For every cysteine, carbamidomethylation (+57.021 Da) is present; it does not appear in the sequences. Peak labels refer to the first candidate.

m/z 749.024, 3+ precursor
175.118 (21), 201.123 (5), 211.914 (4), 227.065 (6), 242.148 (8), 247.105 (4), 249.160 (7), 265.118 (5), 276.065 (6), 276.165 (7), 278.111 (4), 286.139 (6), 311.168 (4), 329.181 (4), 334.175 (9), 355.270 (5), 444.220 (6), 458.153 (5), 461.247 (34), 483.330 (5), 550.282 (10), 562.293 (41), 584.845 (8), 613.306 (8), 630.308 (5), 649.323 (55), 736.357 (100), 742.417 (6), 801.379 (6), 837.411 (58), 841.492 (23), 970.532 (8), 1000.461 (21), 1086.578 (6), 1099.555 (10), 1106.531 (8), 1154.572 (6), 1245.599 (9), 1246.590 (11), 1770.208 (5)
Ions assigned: y1 +R = 175.12 | y2 +T = 276.17 | y4 +GQ = 461.25 | y5 +T = 562.29 | y6 +S = 649.32 | y7 +S = 736.36 | y8 +T = 837.41 | y9 +Y = 1000.46 | b3 +KLL = 355.27 | b4 +Q = 483.33 | b7 +MAG = 742.42 | b8 +V = 841.49 | b9 +E = 970.53 | b11 +DC = 1245.60 | y4-NH3 = 444.22 | int(LQ) = 242.15 | int(YT-H2O) = 247.11 | int(YT) = 265.12 | int(DC) = 276.07 | int(GVE) = 286.14
First choice: KLLQMAGVEDCYTSSTGQTR, 99%
Modified residues: only the fixed ones | Calculated mass: 2244.0515 Da | Matched intensity: 77% | Source protein: Small ribosomal subunit protein uS5 (TRIADDRAFT_37229, B3RPU7) | Protein positions: 201-220

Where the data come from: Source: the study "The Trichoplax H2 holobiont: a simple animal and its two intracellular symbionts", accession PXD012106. The biological source of the sample is Trichoplax sp. H2. Conditions of this sample: material: whole animals. Proteins were digested with trypsin. Peptides were fragmented with HCD and the spectra were recorded on Q Exactive.